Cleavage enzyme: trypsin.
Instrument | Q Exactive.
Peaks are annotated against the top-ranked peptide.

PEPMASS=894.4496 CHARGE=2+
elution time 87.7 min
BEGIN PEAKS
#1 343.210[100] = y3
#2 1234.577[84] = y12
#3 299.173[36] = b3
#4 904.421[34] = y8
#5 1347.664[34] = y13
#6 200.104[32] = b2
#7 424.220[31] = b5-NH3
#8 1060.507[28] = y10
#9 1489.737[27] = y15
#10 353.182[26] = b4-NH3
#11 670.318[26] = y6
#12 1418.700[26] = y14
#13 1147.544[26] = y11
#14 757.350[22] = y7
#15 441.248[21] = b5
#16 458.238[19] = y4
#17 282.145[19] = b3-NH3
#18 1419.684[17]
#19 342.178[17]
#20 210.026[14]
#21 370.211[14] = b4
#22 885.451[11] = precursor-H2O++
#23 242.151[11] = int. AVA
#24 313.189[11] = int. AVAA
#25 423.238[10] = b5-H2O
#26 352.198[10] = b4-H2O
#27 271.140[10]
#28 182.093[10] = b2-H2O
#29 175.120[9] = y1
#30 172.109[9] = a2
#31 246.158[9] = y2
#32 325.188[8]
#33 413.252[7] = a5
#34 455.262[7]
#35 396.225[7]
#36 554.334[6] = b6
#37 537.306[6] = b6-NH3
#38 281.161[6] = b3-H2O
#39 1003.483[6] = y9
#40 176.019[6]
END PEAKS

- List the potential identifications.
  QAVAAISSGVFSPDDPAR, probability 99%

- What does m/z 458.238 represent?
  The signal at m/z 458.238 corresponds to y4, namely the last 4 residues (DPAR), charge 1+.

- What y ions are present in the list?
  y1, y2, y3, y4, y6, y7, y8, y9, y10, y11, y12, y13, y14 and y15.

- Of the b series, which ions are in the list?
  b2, b3, b4, b5 and b6.

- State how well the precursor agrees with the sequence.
  Calc. m/z 894.4498, error -0.2 ppm.